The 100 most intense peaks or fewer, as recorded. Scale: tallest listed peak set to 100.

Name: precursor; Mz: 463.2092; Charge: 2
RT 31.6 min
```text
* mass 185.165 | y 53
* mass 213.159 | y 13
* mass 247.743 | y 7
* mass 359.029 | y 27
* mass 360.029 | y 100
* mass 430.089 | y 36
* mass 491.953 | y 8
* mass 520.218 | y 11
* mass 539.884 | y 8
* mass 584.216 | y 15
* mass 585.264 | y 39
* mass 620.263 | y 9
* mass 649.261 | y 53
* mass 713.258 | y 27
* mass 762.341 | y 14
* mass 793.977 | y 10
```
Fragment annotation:
- 584.22: y4
- 713.26: y5
- 213.16: b2
- 520.22: y4-CH4SO
- 649.26: y5-CH4SO
- 762.34: y6-CH4SO
- 185.17: a2
Putative IDs: {"VIEDM(ox)M(ox)R": "good, 90%"}
PTMs: oxidation on M5 and oxidation on M6
Calculated mass: 924.4045 Da
Mass error: -0.7 ppm
Explained intensity: 43%
Backbone bonds with an ion: 2 of 6
Taxon: Chlorobaculum tepidum
Precursor neutral mass: 924.404 Da

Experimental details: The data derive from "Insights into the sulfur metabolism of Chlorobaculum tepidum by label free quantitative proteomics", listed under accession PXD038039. Organism: Chlorobaculum tepidum TLS. Conditions of this sample: material: whole cell lysate; time: 20 hours post incubation. Proteolytic enzyme: trypsin. The spectra were recorded with HCD fragmentation.